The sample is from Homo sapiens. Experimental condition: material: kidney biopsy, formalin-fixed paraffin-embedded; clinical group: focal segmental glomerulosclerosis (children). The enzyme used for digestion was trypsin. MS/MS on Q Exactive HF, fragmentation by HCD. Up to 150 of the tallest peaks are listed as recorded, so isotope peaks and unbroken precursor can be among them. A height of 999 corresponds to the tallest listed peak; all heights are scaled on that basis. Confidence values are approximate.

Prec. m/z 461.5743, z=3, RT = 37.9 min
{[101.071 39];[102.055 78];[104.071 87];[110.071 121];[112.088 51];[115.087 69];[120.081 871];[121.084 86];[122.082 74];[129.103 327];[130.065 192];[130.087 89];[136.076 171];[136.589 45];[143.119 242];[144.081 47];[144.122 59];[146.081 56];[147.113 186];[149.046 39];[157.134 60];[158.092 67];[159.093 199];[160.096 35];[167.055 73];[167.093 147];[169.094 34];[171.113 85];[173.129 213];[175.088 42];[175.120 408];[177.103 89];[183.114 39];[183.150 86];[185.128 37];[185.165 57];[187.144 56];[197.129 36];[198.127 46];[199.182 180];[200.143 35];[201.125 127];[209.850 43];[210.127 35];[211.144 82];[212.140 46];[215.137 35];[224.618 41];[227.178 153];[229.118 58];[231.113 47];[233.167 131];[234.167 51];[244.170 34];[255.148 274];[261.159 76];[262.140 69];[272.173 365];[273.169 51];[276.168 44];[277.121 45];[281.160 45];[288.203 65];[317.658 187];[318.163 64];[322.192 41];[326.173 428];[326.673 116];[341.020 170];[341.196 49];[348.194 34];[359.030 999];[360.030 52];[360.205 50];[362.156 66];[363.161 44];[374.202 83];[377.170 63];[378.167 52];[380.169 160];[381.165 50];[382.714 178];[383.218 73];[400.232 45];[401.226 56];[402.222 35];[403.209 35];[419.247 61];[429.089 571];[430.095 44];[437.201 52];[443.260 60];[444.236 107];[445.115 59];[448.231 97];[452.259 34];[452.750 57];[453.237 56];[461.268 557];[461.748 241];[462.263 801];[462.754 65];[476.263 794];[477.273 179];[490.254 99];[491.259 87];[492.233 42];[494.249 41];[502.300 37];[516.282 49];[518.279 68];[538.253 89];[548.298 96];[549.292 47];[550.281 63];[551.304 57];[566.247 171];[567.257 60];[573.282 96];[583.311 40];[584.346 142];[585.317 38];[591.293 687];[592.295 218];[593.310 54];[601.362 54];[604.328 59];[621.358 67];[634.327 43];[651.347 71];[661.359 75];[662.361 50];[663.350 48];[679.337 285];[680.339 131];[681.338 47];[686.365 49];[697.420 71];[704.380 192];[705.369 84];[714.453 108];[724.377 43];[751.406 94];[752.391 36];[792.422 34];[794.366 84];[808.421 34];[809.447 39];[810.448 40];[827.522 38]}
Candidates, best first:
* [Carbamidomethyl]-GQHWLLDGFPR (low)
* GQH[Carbamidomethyl]WLLDGFPR (very low)
These differ only in where the modification sits.
Neutral mass: 1381.701 Da
Labelled peaks, assuming the first:
175.120	y1
272.173	y2
136.589	y2++
419.247	y3
210.127	y3++
476.263	y4
591.293	y5
704.380	y6
380.169	b3
566.247	b4
679.337	b5
792.422	b6
158.092	y1-NH3
255.148	y2-NH3
402.222	y3-NH3
573.282	y5-H2O
686.365	y6-H2O
400.232	y7-H2O++
362.156	b3-H2O
538.253	a4
101.071	Imm-Q
110.071	Imm-H
112.088	Imm-R-NH3
120.081	Imm-F
159.093	Imm-W
121.084	Imm-F 13C
160.096	Imm-W 13C
592.295	y5 13C
680.339	b5 13C
681.338	b5 13C2